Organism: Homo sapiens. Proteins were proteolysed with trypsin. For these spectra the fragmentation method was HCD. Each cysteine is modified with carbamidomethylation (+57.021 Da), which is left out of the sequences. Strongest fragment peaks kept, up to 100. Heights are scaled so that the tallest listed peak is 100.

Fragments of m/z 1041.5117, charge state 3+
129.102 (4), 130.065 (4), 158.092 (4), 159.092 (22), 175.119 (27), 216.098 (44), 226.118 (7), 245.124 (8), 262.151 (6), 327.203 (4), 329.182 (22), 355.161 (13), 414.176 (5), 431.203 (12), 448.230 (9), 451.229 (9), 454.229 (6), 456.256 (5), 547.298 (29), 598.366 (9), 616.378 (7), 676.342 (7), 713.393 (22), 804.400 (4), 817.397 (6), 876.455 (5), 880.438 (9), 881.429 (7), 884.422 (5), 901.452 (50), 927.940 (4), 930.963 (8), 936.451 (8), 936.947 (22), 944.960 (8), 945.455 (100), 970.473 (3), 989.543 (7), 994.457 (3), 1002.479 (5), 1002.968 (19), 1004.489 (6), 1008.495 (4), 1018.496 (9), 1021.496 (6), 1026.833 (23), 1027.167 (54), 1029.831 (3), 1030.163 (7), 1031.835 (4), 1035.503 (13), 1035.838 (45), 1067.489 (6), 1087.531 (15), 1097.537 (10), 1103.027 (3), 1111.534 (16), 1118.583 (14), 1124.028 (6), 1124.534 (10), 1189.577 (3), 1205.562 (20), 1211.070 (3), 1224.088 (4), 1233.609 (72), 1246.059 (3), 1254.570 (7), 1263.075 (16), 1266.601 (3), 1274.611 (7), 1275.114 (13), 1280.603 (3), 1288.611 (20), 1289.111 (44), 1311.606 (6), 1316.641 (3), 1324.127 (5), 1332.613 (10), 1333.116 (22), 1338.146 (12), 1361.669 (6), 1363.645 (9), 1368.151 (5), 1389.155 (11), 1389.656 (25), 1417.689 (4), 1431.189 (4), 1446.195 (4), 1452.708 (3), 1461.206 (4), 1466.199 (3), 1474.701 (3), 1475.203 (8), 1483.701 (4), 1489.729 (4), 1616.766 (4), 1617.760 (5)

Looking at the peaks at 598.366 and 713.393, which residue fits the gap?
They sit 115.027 apart, and that matches aspartate (D) (residue mass 115.027).

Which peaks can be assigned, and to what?
y1 175.119 | y2 262.151 | y3 448.230 | y4 547.298 | y5 676.342 | y6 804.400 | y7 901.452 | y7++ 451.229 | y8 1087.531 | y10 1363.645 | y13++ 817.397 | y14++ 881.429 | y15++ 945.455 | y16++ 1002.968 | y17++ 1067.489 | y18++ 1124.028 | y19++ 1205.562 | y20++ 1263.075 | b2 216.098 | b3 329.182 | b5 598.366 | b6 713.393 | b7 876.455 | b8 989.543 | b9 1118.583 | b10 1233.609 | b11 1361.669 | b12 1489.729 | b15++ 880.438 | b16++ 944.960 | b17++ 1018.496 | b18++ 1111.534 | b20++ 1224.088 | b21++ 1288.611 | b22++ 1338.146 | b23++ 1431.189 | b24++ 1474.701 | y1-NH3 158.092 | y2-NH3 245.124 | y3-NH3 431.203 | y7-NH3 884.422 | y13-NH3 1616.766 | y15-NH3++ 936.947 | y16-NH3++ 994.457 | y20-NH3++ 1254.570 | y21-NH3++ 1332.613 | y22-NH3++ 1389.155 | b16-NH3++ 936.451 | b18-NH3++ 1103.027 | b24-NH3++ 1466.199 | precursor-H2O+++ 1035.503 | precursor-NH3+++ 1035.838 | int. PQ 226.118 | int. PQE 355.161 | int. PQEV 454.229 | immonium W 159.092 | y18++ isotope 1124.534 | b21++ isotope 1289.111 | y21-NH3++ isotope 1333.116 | y22-NH3++ isotope 1389.656 | b24++ isotope 1475.203 | y13-NH3 isotope 1617.760

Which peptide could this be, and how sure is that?
1) TNIIRDYLEDQQGGREFWPQEVWSR, 99%

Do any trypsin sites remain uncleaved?
2 missed: after R5 and R15.

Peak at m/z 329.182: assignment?
Identity of m/z 329.182: b3 - the first 3 residues (TNI), charge 1+.